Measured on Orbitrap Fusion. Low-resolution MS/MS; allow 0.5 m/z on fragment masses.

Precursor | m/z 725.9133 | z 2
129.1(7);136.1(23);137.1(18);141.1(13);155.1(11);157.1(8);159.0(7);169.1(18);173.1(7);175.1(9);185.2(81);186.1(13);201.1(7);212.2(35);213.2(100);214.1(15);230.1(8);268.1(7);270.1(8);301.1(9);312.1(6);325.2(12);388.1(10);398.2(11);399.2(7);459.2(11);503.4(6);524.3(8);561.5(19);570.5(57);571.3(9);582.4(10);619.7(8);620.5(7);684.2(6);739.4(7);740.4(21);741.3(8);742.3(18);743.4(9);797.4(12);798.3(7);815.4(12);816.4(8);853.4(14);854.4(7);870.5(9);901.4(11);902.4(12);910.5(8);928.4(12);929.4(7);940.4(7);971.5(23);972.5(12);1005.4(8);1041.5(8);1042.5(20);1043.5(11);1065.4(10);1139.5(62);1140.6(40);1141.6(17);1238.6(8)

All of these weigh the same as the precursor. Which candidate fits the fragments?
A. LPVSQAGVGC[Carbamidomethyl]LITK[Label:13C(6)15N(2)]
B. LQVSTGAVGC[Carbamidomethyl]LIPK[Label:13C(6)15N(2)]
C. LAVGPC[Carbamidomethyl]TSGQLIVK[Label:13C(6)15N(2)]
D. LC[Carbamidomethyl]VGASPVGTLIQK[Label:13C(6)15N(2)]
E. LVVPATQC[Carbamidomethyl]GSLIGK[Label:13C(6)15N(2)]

LVVPATQC[Carbamidomethyl]GSLIGK[Label:13C(6)15N(2)], candidate E. b and y ions matched to peaks: 5 for A, 2 for B, 4 for C, 1 for D and 14 for E.

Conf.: 99%
Ion assignments: 155.1 -> y1 +K[Label:13C(6)15N(2)], 212.2 -> y2 +G, 325.2 -> y3 +I, 582.4 -> y6 +GSL, 742.3 -> y7 +C[Carbamidomethyl], 870.5 -> y8 +Q, 971.5 -> y9 +T, 1042.5 -> y10 +A, 1139.5 -> y11 +P, 570.5 -> y11++, 1238.6 -> y12 +V, 213.2 -> b2 +LV, 312.1 -> b3 +V, 853.4 -> y8-NH3, 185.2 -> a2, 743.4 -> y7 isotope, 854.4 -> y8-NH3 isotope, 972.5 -> y9 isotope, 1043.5 -> y10 isotope, 1140.6 -> y11 isotope